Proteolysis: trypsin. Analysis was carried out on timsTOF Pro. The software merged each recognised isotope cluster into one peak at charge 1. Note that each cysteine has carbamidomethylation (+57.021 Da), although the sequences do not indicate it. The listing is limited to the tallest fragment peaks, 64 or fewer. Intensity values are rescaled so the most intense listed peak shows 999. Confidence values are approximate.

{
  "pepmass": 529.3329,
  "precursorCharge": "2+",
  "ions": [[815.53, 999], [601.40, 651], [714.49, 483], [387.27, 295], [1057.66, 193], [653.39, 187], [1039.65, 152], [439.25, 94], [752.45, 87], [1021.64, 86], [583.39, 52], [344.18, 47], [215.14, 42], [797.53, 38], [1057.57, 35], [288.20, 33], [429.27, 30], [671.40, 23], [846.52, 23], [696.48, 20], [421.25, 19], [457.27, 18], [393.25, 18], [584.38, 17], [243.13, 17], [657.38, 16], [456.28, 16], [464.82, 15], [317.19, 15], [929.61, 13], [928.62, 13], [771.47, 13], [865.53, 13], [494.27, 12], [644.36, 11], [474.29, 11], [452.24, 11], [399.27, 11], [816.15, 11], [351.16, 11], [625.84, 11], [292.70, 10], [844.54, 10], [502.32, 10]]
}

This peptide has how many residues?
The peptide is 9 residues long.

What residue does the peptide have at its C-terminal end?
Arginine (R).

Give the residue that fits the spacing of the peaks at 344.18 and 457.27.
They sit 113.09 apart, and that matches leucine or isoleucine (L/I) (residue mass 113.08).

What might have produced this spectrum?
ELTLSLLLR (99%)

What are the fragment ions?
215.14 (a2), 243.13 (b2), 288.20 (y2), 344.18 (b3), 399.27 (y7-18(2+)), 429.27 (a4), 439.25 (b4-18), 457.27 (b4), 464.82 (y8(2+)), 583.39 (y5-18), 584.38 (y5-17), 601.40 (y5), 657.38 (b6), 696.48 (y6-18), 714.49 (y6), 752.45 (b7-18), 797.53 (y7-18), 815.53 (y7), 865.53 (b8-18), 928.62 (y8), 1057.66 (precursor)

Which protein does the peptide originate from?
Protein O-mannosyl-transferase TMEM260 (Tmem260, Q8BMD6), residues 209 to 217.